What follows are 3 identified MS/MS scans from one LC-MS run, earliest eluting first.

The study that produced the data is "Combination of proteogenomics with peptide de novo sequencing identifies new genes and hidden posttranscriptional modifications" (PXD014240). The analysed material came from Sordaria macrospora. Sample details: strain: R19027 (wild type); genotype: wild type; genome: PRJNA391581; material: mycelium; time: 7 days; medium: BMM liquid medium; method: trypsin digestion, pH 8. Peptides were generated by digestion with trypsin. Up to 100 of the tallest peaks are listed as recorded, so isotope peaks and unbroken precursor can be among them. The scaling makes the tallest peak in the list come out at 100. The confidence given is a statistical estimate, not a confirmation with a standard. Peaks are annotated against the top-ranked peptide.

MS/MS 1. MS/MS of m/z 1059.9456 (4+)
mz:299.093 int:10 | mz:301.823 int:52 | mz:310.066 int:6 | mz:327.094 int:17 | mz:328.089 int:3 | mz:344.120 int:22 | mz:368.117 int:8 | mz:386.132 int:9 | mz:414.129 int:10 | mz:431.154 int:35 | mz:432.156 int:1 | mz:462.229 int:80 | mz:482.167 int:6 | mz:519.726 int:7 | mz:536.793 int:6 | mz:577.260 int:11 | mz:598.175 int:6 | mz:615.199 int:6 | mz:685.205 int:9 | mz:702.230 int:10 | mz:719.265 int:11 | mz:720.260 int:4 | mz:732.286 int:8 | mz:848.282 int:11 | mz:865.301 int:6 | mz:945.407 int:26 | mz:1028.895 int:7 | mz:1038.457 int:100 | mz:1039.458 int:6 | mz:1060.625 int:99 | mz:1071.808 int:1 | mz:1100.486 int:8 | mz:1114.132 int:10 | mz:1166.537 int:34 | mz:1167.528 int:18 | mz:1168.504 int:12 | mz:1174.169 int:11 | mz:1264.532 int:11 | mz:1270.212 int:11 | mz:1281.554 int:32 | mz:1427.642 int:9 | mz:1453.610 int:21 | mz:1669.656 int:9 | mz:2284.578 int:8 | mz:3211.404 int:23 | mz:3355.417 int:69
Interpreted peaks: 462.229 y5, 577.260 y6 +D, 1038.457 y10, 519.726 y10++, 1166.537 y11 +K, 1281.554 y12 +D, 1453.610 y14 +GD, 3211.404 y30, 3355.417 y32 +GS, 344.120 b3 +NDN, 431.154 b4 +S, 719.265 b7 +SNS, 1264.532 y12-NH3, 327.094 b3-NH3, 414.129 b4-NH3, 615.199 b6-NH3, 702.230 b7-NH3, 865.301 b8-NH3, 432.156 b4 isotope, 1039.458 y10 isotope
ID: NDNSSNSYGSNSNTGNQSYKNDSGYKGDDKPSNYDGSGNK
How sure: 0.90
Error: +2.9 ppm | Species: Sordaria macrospora | Residues whose order the peaks leave open: N1-N3, S5-S7, G9-S10, N11-K26, G27-D28, P31-Y34, G36-K40

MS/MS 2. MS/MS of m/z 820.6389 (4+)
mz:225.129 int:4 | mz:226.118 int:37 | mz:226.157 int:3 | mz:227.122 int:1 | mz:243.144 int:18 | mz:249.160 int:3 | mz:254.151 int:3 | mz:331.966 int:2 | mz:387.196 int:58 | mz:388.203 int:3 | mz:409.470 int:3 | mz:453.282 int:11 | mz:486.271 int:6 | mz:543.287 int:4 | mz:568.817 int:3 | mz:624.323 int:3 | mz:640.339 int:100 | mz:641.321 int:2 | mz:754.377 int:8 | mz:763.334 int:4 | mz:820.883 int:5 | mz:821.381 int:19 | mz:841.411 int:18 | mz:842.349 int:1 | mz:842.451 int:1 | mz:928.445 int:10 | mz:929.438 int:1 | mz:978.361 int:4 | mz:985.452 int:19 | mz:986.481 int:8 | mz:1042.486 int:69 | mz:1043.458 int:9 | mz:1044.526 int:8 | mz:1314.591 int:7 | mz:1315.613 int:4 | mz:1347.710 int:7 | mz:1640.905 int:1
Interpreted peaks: 387.196 y3 +PDR, 486.271 y4 +V, 543.287 y5 +G, 640.339 y6 +P, 754.377 y7 +N, 841.411 y8 +S, 928.445 y9 +S, 985.452 y10 +G, 1042.486 y11 +G, 1314.591 y14 +GSQ, 243.144 b2 +NK, 453.282 b4 +PL, 226.118 b2-NH3, 254.151 internal-PGV, 227.122 b2-NH3 isotope, 388.203 y3 isotope
ID: NKPLPPNNAAHGDHGNSMLGSQGGSSNPGVPDR
How sure: 0.90
Error: +0.9 ppm | Species: Sordaria macrospora | Residues whose order the peaks leave open: N1-K2, P3-L4, P5-L19, G20-Q22, P31-R33

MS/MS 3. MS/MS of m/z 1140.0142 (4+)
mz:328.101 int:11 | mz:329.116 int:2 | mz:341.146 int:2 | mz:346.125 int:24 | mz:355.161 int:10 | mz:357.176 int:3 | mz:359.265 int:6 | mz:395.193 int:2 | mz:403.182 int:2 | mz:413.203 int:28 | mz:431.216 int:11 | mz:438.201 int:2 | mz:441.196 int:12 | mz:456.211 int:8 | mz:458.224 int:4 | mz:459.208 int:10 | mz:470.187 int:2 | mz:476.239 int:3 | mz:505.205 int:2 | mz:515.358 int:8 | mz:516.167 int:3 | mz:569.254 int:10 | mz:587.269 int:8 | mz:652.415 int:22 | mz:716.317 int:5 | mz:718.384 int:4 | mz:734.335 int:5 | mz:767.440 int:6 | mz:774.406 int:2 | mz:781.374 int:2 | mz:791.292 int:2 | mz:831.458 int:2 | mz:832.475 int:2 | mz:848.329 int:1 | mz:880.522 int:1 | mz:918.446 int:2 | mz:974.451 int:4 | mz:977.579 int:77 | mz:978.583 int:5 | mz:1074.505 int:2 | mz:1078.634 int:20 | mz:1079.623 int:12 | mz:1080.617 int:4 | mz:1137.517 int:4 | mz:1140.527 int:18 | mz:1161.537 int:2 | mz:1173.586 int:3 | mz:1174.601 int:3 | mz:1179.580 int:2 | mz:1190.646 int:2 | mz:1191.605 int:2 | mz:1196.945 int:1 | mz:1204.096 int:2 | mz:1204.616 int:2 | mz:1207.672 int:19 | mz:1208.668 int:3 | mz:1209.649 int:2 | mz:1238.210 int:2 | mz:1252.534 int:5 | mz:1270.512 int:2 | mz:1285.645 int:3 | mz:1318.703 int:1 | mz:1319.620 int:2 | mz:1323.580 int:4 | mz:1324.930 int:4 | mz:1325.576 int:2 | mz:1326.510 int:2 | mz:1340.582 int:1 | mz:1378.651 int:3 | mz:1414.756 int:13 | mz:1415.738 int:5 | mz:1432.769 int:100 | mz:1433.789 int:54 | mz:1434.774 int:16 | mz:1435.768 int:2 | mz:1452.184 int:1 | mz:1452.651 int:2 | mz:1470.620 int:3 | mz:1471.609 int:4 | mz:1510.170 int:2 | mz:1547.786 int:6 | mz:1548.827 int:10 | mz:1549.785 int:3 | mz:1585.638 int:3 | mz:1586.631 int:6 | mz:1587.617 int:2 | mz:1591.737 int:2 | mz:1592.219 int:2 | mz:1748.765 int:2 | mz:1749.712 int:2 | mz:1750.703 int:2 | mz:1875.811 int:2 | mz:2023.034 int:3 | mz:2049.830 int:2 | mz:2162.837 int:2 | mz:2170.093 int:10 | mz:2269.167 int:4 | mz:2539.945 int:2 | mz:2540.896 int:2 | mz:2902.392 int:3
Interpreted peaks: 359.265 y3 +VLK, 515.358 y5 +GV, 652.415 y6 +H, 767.440 y7 +D, 880.522 y8 +I, 977.579 y9 +P, 1078.634 y10 +T, 1207.672 y11 +E, 1432.769 y13 +PQ, 774.406 y14++ +D, 2023.034 y19, 2170.093 y20 +F, 2269.167 y21 +V, 2902.392 y26, 346.125 b3 +ETD, 459.208 b4 +I, 587.269 b5 +Q, 734.335 b6 +F, 1190.646 y11-NH3, 1318.703 y12-NH3, 1414.756 y13-H2O, 1415.738 y13-NH3, 441.196 b4-H2O, 569.254 b5-H2O, 716.317 b6-H2O, 431.216 a4, 341.146 internal-DPQ, 355.161 internal-PQE, 357.176 internal-DIQ, 403.182 internal-SSLD, 413.203 internal-SLDP, 456.211 internal-PQET, 458.224 internal-TDIQ, 470.187 internal-DPQE, 505.205 internal-QFND, 978.583 y9 isotope, 1208.668 y11 isotope
ID: ETDIQFNDNGDQYDM[+15.9949]ADYHVFSTSSLDPQETPIDHGVVLK
How sure: 0.90
Error: +0.9 ppm | Species: Sordaria macrospora | Residues whose order the peaks leave open: E1-D3, N7-D14, M15-H19, S22-L26, P28-Q29, G36-V37, V38-K40